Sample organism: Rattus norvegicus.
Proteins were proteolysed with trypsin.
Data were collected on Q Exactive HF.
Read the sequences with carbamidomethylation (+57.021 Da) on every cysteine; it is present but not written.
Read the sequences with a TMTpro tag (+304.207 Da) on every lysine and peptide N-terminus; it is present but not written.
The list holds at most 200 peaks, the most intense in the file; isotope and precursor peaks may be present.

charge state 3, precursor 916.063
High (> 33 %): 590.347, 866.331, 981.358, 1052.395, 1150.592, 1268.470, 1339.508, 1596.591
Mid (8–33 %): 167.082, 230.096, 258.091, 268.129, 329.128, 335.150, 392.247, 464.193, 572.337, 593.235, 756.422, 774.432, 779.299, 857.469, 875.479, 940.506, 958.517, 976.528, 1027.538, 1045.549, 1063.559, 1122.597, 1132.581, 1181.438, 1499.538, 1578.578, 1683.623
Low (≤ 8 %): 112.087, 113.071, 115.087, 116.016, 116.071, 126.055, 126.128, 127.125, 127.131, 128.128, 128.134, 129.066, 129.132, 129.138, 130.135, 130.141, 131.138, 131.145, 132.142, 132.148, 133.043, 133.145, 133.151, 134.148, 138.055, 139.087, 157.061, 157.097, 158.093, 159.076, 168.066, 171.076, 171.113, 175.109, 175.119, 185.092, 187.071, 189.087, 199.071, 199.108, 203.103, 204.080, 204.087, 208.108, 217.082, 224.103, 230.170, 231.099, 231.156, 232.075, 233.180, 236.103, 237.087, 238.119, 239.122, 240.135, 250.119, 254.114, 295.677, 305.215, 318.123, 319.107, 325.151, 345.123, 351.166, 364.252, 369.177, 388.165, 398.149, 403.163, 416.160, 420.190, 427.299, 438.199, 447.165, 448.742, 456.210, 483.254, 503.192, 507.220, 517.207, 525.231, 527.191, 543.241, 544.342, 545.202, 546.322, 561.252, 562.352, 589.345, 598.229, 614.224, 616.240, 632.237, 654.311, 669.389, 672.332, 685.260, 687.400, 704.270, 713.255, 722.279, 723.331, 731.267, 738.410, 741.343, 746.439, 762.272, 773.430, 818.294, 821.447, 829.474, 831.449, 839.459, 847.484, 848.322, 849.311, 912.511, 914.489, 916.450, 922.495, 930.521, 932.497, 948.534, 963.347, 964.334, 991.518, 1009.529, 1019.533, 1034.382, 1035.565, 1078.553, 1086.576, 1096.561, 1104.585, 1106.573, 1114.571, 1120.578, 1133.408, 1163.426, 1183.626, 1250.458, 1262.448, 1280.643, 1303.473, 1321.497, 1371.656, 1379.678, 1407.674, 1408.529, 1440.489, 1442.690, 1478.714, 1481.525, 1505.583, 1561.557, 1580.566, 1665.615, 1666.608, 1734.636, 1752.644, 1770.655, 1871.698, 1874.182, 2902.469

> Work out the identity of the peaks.
y1: 175.119
y2: 335.150
y3: 464.193
y4: 593.235
y5: 722.279
y6: 779.299
y7: 866.331
y8: 981.358
y9: 1052.395
y10: 1181.438
y11: 1268.470
y12: 1339.508
y13: 1499.538
y14: 1596.591
y15: 1683.623
y16: 1770.655
y17: 1871.698
b1: 392.247
b3: 590.347
b4: 687.400
b5: 774.432
b6: 875.479
b7: 976.528
b8: 1063.559
b9: 1150.592
b11: 1407.674
b12: 1478.714
y1-NH3: 158.093
y2-NH3: 318.123
y3-NH3: 447.165
y5-H2O: 704.270
y6-NH3: 762.272
y7-H2O: 848.322
y7-NH3: 849.311
y8-H2O: 963.347
y8-NH3: 964.334
y9-H2O: 1034.382
y10-H2O: 1163.426
y11-H2O: 1250.458
y12-H2O: 1321.497
y13-H2O: 1481.525
y14-H2O: 1578.578
y15-H2O: 1665.615
y16-H2O: 1752.644
b3-H2O: 572.337
b4-H2O: 669.389
b5-H2O: 756.422
b6-H2O: 857.469
b7-H2O: 958.517
b8-H2O: 1045.549
b9-H2O: 1132.581
a1: 364.252
a3: 562.352
a5: 746.439
a6: 847.484
a7: 948.534
a8: 1035.565
a9: 1122.597
a11: 1379.678
internal PS-CO: 157.097
internal AS: 159.076
internal PS-H2O: 167.082
internal ST-H2O: 171.076
internal PT-CO: 171.113
internal TT-CO: 175.109
internal PS: 185.092
internal AD: 187.071
internal ST: 189.087
internal SE-H2O: 199.071
internal PT: 199.108
internal TT: 203.103
internal CA-CO: 204.080
internal SE: 217.082
internal PC-CO: 230.096
internal CA: 232.075
internal PC: 258.091
internal CAS: 319.107
internal PCA: 329.128
internal SPC: 345.123
internal SPCA: 416.160
internal PCASE: 545.202
internal PSTTSS: 561.252
internal PCASEA: 616.240
immonium R-NH3: 112.087
immonium C(cam): 133.043
tag ion: 305.215
reporter ion: 126.128
reporter ion: 127.125
reporter ion: 127.131
reporter ion: 128.128
reporter ion: 128.134
reporter ion: 129.132
reporter ion: 129.138
reporter ion: 130.135
reporter ion: 130.141
reporter ion: 131.138
reporter ion: 131.145
reporter ion: 132.142
reporter ion: 132.148
reporter ion: 133.145
reporter ion: 133.151
reporter ion: 134.148
internal PC-CO isotope: 231.099
y15-H2O isotope: 1666.608

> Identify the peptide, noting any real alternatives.
SPTPSTTSSPCASEADSGEEECR, probability 99%